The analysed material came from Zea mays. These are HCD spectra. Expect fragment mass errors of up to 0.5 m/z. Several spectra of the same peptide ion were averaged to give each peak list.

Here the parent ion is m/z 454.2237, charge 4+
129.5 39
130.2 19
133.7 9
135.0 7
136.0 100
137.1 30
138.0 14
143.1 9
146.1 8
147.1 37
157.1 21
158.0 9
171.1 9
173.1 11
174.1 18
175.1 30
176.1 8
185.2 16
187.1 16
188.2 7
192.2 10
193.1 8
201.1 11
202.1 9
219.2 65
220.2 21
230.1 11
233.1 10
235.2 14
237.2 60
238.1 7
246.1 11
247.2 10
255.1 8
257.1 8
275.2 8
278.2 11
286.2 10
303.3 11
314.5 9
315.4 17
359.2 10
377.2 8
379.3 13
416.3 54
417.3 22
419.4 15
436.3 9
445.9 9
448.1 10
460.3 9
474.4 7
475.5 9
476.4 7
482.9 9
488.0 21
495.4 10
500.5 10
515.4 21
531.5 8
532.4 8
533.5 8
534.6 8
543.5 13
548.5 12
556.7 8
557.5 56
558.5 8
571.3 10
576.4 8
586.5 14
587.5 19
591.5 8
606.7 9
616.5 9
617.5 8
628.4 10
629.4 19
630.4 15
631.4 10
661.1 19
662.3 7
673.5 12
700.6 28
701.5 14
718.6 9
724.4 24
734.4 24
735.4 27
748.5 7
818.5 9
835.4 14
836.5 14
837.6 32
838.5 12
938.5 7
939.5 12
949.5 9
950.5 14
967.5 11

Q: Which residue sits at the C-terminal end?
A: R, arginine.

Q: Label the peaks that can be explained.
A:
175.1	y1
303.3	y2
416.3	y3
515.4	y4
586.5	y5
837.6	y7
419.4	y7++
488.0	y8++
587.5	y10++
661.1	y11++
718.6	y12++
379.3	b3
557.5	b9++
286.2	y2-NH3
237.2	a2
136.0	imm Y
838.5	y7 13C

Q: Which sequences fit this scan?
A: TYNDFAQHHNAVLQR (firm)

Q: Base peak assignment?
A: The signal at m/z 136.0 corresponds to imm Y, namely the immonium ion of tyrosine.

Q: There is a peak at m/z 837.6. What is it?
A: m/z 837.6 is assigned as y7, that is, the last 7 residues (HNAVLQR), charge 1+.